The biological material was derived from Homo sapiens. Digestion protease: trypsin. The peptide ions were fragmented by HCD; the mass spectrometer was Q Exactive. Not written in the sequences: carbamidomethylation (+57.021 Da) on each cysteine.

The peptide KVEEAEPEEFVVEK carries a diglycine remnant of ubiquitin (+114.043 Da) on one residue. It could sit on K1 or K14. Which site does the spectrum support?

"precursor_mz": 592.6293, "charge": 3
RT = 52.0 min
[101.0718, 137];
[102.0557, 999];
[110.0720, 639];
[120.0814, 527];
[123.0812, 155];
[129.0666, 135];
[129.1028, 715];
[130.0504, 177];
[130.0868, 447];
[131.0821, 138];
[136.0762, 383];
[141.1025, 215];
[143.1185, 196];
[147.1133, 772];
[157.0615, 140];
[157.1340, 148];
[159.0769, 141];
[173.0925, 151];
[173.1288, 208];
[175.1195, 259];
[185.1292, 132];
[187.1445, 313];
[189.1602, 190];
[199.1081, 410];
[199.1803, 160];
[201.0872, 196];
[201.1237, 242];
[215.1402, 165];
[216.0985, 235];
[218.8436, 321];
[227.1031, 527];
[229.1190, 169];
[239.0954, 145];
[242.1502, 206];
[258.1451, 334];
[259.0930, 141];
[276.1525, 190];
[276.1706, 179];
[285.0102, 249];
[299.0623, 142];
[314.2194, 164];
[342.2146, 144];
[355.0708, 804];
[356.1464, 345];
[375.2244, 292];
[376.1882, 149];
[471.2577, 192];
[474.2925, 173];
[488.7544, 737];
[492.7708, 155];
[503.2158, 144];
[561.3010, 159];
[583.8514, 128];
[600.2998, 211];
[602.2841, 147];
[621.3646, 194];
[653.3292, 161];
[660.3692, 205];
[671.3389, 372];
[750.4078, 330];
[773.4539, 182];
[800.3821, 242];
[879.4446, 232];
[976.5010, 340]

The residue carrying it is K1: K(+114.04)VEEAEPEEFVVEK. For y1 at 147.1133, y8++ at 488.7544 and b5 at 671.3389, K1 gives a match and placement on K14 gives none.

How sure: high
Peaks accounted for:
102.0557,imm. E
147.1133,y1
488.7544,y8++
129.1028,y1-H2O
120.0814,imm. F
130.0868,y1-NH3
671.3389,b5
356.1464,EPE internal
976.5010,y8
258.1451,y2-H2O
750.4078,y6
375.2244,y3
800.3821,b6
879.4446,y7
600.2998,b4
621.3646,y5
471.2577,b3
276.1525,y2
474.2925,y4
314.2194,a2
653.3292,b5-H2O
376.1882,EFV internal
602.2841,PEEFV internal
342.2146,b2
503.2158,PEEF internal